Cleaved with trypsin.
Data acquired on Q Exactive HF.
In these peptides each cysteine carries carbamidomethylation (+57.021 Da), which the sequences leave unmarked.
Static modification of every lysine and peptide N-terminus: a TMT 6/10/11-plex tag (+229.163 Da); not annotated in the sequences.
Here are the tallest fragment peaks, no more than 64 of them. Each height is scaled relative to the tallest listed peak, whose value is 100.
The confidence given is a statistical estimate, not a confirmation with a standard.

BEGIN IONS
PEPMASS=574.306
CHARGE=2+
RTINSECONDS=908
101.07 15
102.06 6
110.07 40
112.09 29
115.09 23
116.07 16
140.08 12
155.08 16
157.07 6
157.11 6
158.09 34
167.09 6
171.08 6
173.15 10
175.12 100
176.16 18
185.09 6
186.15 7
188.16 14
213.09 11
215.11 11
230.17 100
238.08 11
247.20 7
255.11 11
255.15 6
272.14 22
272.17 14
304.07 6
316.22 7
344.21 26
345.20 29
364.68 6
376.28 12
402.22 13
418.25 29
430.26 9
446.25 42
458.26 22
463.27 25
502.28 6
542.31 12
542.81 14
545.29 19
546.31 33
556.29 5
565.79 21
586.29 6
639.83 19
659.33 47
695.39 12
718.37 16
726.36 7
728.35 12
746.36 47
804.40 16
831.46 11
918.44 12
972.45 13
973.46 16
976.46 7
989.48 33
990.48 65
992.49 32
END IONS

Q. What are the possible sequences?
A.
  NNSNSLNR	99%

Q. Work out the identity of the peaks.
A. 112.09 is imm R-NH3, 157.11 is y1-H2O, 158.09 is y1-NH3, 175.12 is y1, 230.17 is tag ion, 272.14 is y2-NH3, 316.22 is a1, 344.21 is b1, 430.26 is a2, 458.26 is b2, 545.29 is b3, 565.79 is p-NH3++, 586.29 is y5-NH3, 659.33 is b4, 718.37 is a5, 728.35 is b5-H2O, 746.36 is b5, 804.40 is y7

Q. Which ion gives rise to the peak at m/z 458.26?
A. m/z 458.26 is labelled b2, which refers to the first 2 residues (NN), charge 1+.

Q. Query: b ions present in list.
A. b1, b2, b3, b4 and b5.

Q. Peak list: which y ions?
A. y1 and y7.